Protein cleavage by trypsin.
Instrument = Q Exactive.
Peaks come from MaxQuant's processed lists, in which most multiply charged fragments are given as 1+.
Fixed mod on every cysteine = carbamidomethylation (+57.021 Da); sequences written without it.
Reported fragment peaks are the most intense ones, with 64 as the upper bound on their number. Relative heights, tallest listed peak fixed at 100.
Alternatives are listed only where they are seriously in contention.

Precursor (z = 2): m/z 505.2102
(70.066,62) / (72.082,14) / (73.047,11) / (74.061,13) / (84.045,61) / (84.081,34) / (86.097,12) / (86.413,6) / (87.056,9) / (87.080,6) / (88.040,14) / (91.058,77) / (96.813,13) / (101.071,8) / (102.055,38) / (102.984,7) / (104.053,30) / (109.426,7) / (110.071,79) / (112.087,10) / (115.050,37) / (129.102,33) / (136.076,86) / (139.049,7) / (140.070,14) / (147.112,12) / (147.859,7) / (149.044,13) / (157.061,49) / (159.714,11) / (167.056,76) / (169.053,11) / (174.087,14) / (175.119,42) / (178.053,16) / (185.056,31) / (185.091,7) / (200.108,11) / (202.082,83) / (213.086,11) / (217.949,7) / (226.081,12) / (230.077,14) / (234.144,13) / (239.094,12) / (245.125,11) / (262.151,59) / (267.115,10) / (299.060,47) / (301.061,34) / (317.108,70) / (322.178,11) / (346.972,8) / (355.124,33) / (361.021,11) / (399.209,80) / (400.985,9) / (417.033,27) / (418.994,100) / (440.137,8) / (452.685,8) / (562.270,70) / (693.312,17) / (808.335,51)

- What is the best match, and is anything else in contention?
  SNDMYHSR (prob. 99%)

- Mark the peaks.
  [(136.076, "Y immonium"), (202.082, "b2"), (399.209, "y3"), (110.071, "H immonium"), (562.270, "y4"), (317.108, "b3"), (262.151, "y2"), (808.335, "y6"), (175.119, "y1"), (185.056, "b2-NH3"), (104.053, "M immonium"), (693.312, "y5"), (174.087, "a2"), (230.077, "internal ND"), (88.040, "D immonium"), (245.125, "y2-NH3"), (112.087, "R-NH3 immonium"), (87.056, "N immonium"), (452.685, "y7-H2O++")]